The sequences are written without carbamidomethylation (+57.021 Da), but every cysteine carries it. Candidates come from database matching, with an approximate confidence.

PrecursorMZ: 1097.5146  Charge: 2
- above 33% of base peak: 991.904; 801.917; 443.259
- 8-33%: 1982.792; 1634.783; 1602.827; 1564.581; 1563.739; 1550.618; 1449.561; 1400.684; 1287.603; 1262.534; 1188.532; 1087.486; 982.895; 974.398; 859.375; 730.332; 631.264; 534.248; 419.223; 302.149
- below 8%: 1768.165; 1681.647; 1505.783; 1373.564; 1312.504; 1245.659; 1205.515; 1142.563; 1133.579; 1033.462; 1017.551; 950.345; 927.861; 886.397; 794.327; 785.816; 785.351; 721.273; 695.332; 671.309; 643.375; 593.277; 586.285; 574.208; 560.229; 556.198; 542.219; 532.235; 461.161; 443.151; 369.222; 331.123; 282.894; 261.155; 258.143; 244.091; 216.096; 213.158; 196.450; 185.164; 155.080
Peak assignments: y11 = 1287.60 | y14 = 1634.78 | y10 = 1188.53 | y13 = 1563.74 | y8 = 974.40 | y12 = 1400.68 | y7 = 859.38 | y9 = 1087.49 | y6 = 730.33 | b8 = 631.26 | y5 = 593.28 | b7-H2O = 542.22 | a7 = 532.24 | b9 = 794.33 | y2-H2O = 258.14 | b6-H2O = 443.15 | b7 = 560.23 | b6 = 461.16 | b18-H2O²⁺ = 886.40
Best candidate: DGSSGGVAYIVTIDEHSTEEK
Reliability: 0.99
Mods: none; Molecular formula: C92H144N24O38; Calculated mass: 2193.0073 Da; Precursor mass error: +3.3 ppm; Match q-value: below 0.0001; Species: Sparus aurata; Measured neutral mass: 2193.015 Da

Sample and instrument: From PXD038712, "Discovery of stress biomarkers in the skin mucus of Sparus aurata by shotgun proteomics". The specimen is from Sparus aurata. Recorded for this sample: material: skin mucus; treatment: hypoxia. enzyme=trypsin. The instrument used was Q Exactive.